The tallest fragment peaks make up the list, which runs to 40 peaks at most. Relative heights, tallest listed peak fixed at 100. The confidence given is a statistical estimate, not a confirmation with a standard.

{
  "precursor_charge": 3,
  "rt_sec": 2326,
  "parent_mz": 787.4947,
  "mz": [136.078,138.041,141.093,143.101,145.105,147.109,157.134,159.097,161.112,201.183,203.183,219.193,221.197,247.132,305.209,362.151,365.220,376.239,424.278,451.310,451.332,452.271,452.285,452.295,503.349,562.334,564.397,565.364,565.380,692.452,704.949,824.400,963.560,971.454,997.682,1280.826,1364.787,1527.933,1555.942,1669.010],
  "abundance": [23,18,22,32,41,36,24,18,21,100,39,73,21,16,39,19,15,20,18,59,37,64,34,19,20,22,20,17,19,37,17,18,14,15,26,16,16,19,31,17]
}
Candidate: [iTRAQ8plex]-FLK[iTRAQ8plex]PSVAGFLLQK[iTRAQ8plex] (prob. 99%)
Mods: an iTRAQ 8-plex tag on the N-terminus, an iTRAQ 8-plex tag on K3 and an iTRAQ 8-plex tag on K13 | Calculated monoisotopic mass: 2359.4760 Da | Precursor mass error: -5.8 ppm | Cleavages seen: 8 of 12 | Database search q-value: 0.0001 | Observed mass: 2359.462 Da
Annotated peaks: a1 = 424.278, y1 = 451.310, b1 = 452.285, b2 = 565.364, y3 = 692.452, b8 2+ = 704.949, b3 = 997.682, b6 = 1280.826, b9 = 1555.942, b10 = 1669.010

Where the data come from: The sample was prepared from Arachis hypogaea. Recorded for this sample: run type: fraction series; material: shell; extract: high-pH reversed-phase peptide fraction; itraq channels: mixed treatment conditions. The peptides come from proteins digested with trypsin. Acquisition instrument: TripleTOF 5600.